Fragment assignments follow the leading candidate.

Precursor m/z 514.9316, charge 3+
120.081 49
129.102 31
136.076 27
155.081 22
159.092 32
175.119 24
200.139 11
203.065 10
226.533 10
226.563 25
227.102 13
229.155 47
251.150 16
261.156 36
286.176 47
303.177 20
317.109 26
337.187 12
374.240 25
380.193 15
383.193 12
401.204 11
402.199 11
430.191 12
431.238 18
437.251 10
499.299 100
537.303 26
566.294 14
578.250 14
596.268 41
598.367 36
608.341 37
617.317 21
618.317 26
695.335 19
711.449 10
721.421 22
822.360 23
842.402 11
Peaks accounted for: [(261.156, "y3"), (374.240, "y4"), (537.303, "y5"), (608.341, "y6"), (721.421, "y7"), (251.150, "b2"), (380.193, "b3"), (596.268, "b5"), (822.360, "b7"), (129.102, "y1-H2O"), (136.076, "Imm-Y")]
Peptide candidates:
  IHESEPELAYLGGK (prob. 0.99)
Molecular formula: C69H107N17O23 | Monoisotopic mass: 1541.7726 Da | Precursor error: +0.3 ppm | Bond coverage: 8 of 13 | Protein: Glucose-6-phosphate isomerase (pgi, H9UDI4) | Observed mass: 1541.773 Da

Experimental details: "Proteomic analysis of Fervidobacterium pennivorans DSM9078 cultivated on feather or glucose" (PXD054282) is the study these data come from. The sample comes from Fervidobacterium pennivorans DSM 9078. Proteins were extracted by bead-beating, briefly run into SDS-PAGE as a single band, alkylated and digested with trypsin. Peptides were analysed on an Orbitrap Exploris 480 in data-dependent mode and quantified by spectral counting. Digestion: trypsin. Which instrument? Orbitrap Exploris 480.